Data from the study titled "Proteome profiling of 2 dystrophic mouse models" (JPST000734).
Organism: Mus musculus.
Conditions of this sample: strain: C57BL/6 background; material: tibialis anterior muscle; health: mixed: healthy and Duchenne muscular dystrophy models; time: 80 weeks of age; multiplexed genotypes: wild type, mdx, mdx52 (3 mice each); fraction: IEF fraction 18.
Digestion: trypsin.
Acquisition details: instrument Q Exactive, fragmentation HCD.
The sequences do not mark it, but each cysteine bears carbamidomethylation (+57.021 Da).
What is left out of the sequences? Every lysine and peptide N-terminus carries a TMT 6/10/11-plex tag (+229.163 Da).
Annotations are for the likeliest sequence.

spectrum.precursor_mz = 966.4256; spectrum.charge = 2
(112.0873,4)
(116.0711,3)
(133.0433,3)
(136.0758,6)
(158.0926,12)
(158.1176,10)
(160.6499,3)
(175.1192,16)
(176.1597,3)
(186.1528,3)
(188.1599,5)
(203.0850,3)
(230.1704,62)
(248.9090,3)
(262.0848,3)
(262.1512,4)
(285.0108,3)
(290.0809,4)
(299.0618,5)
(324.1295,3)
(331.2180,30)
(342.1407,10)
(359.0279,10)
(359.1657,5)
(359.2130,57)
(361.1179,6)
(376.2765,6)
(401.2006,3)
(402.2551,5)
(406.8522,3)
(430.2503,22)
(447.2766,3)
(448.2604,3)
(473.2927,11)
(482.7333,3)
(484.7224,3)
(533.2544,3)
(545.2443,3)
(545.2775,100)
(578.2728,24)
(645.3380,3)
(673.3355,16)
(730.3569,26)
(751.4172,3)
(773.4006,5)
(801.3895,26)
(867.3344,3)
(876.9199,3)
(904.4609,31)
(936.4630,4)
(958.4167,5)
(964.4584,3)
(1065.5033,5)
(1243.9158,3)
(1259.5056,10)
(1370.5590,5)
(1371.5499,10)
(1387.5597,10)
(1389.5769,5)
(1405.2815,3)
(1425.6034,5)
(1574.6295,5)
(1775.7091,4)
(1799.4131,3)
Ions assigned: 175.1192 = y1; 262.1512 = y2; 578.2728 = y5; 1259.5056 = y11; 1387.5597 = y12; 359.2130 = b1; 430.2503 = b2; 545.2775 = b3; 673.3355 = b4; 730.3569 = b5; 801.3895 = b6; 964.4584 = b7; 1065.5033 = b8; 1425.6034 = b11; 158.0926 = y1-NH3; 359.1657 = y3-NH3; 1370.5590 = y12-NH3; 331.2180 = a1; 402.2551 = a2; 645.3380 = a4; 773.4006 = a6; 936.4630 = a7; 203.0850 = int AM; 262.0848 = int TC; 290.0809 = int CE; 361.1179 = int CEA; 112.0873 = imm R-NH3; 133.0433 = imm C(cam); 136.0758 = imm Y; 230.1704 = whole tag
Peptide: EADQGAYTCEAMNSR (confident, 99%)
Modified residues: only the fixed ones; Molecular formula: C74[13C]4H123N22[15N]O30S2; Monoisotopic mass: 1930.8352 Da; Protein match: Basement membrane-specific heparan sulfate proteoglycan core protein (Hspg2, Q05793); Residues: 471-485; Order not fixed by the main ion series: C9-E10, M12-N13